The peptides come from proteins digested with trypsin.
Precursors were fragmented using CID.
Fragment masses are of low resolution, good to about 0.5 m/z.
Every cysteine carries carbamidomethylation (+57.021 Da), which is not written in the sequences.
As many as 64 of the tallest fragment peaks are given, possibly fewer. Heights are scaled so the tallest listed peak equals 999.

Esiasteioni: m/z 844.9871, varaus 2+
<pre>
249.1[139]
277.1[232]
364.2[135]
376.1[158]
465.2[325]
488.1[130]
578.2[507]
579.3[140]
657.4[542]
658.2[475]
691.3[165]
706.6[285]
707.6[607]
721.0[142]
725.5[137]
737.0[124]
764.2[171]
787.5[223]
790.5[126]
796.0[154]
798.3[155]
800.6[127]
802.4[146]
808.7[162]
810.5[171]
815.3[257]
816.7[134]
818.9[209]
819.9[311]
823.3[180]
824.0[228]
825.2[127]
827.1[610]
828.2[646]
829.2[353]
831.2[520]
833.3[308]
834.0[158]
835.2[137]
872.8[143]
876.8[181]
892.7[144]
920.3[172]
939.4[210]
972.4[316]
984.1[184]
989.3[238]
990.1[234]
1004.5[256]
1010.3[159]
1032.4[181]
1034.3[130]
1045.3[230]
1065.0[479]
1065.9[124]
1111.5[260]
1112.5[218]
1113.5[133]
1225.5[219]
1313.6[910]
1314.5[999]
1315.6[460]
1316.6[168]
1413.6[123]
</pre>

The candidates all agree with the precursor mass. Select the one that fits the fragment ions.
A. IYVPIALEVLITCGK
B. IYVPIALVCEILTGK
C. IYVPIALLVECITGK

The answer is A. Matches among the b and y ions: 12 for A, 6 for B and 9 for C.

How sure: near certain
Annotation: 1313.6 y(12), 657.4 b(6) or y(12)^2, 578.2 y(5), 465.2 y(4), 1111.5 b(10), 277.1 b(2), 1112.5 b(10) isotope, 1032.4 y(9), 691.3 y(6), 376.1 b(3), 579.3 y(5) isotope, 249.1 a(2), 364.2 y(3), 790.5 y(7)